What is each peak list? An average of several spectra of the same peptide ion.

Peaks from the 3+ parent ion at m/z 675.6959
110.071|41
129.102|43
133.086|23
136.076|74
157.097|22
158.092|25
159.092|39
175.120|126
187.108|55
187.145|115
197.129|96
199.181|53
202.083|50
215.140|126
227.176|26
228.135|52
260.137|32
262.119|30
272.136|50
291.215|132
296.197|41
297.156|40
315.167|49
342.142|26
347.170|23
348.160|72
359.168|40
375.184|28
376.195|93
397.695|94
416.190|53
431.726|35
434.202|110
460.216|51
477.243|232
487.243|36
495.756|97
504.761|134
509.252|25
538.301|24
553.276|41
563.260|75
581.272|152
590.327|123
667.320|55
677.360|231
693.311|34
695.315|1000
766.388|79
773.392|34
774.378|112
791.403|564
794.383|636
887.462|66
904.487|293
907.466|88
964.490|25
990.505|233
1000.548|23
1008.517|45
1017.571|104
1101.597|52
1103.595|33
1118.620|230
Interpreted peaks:
175.120,y1 +R
376.195,y3 +SN
477.243,y4 +T
590.327,y5 +I
677.360,y6 +S
791.403,y7 +N
904.487,y8 +I
1017.571,y9 +L
1118.620,y10 +T
260.137,b1 +(itraq4)-D
347.170,b2 +S
434.202,b3 +S
581.272,b4 +F
695.315,b5 +N
794.383,b6 +V
907.466,b7 +I
1008.517,b8 +T
158.092,y1-NH3
272.136,y2-NH3
359.168,y3-NH3
460.216,y4-NH3
773.392,y7-H2O
774.378,y7-NH3
887.462,y8-NH3
1000.548,y9-NH3
1101.597,y10-NH3
416.190,b3-H2O
563.260,b4-H2O
990.505,b8-H2O
1103.595,b9-H2O
553.276,a4
667.320,a5
766.388,a6
187.145,int(IT-CO)
197.129,int(IT-H2O)
199.181,int(LI-CO)
202.083,int(NS)
215.140,int(IT)
227.176,int(LI)
228.135,int(IN)
262.119,int(FN)
297.156,int(INS-H2O)
315.167,int(INS)
Peptide candidates:
- (itraq4)-DSSFNVITLINSITSNR [secure, 99%]
Elemental formula: C84[13C]3H145N24[15N]O30; Calculated monoisotopic mass: 2024.0660 Da; Intensity explained: 84%; Stretches of unproven order: S15-N16

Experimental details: Sample species: Plasmodium falciparum. Fragmentation was done with HCD.